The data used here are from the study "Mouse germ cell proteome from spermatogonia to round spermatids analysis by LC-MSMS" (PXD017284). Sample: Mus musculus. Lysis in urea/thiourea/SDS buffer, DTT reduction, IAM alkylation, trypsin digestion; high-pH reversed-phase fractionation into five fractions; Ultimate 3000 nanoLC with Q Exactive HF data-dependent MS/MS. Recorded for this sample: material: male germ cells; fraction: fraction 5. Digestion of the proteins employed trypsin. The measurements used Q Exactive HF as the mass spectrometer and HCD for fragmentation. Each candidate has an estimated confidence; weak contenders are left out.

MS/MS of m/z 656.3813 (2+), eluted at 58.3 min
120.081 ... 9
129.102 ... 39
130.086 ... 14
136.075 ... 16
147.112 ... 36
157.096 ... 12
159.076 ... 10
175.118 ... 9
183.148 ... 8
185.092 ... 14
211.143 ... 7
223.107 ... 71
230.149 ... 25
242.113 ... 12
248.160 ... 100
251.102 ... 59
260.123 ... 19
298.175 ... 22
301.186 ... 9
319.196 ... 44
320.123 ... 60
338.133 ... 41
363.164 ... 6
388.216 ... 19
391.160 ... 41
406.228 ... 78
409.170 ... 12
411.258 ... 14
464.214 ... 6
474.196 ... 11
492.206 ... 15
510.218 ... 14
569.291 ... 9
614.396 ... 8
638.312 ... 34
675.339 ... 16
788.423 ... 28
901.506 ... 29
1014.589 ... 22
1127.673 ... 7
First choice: SPILLINTSTPR
How sure: 99%
Molecular formula: C58H102N16O18
Cleavages seen: 6 of 11
Protein match: Synaptonemal complex protein 2 (Sycp2, Q9CUU3)
Location: 487-498
Neutral mass: 1310.748 Da
Residues whose order the peaks leave open: S1-P2, N7-P11
Peaks accounted for:
120.081 ... 9 [?]
129.102 ... 39 [?]
130.086 ... 14 [?]
136.075 ... 16 [?]
147.112 ... 36 [?]
157.096 ... 12 [a2]
159.076 ... 10 [?]
175.118 ... 9 [y1]
183.148 ... 8 [?]
185.092 ... 14 [b2]
211.143 ... 7 [?]
223.107 ... 71 [?]
230.149 ... 25 [?]
242.113 ... 12 [?]
248.160 ... 100 [?]
251.102 ... 59 [?]
260.123 ... 19 [?]
298.175 ... 22 [b3]
301.186 ... 9 [?]
319.196 ... 44 [?]
320.123 ... 60 [?]
338.133 ... 41 [?]
363.164 ... 6 [?]
388.216 ... 19 [?]
391.160 ... 41 [?]
406.228 ... 78 [?]
409.170 ... 12 [?]
411.258 ... 14 [b4]
464.214 ... 6 [?]
474.196 ... 11 [?]
492.206 ... 15 [?]
510.218 ... 14 [?]
569.291 ... 9 [?]
614.396 ... 8 [?]
638.312 ... 34 [?]
675.339 ... 16 [y6]
788.423 ... 28 [y7]
901.506 ... 29 [y8]
1014.589 ... 22 [y9]
1127.673 ... 7 [y10]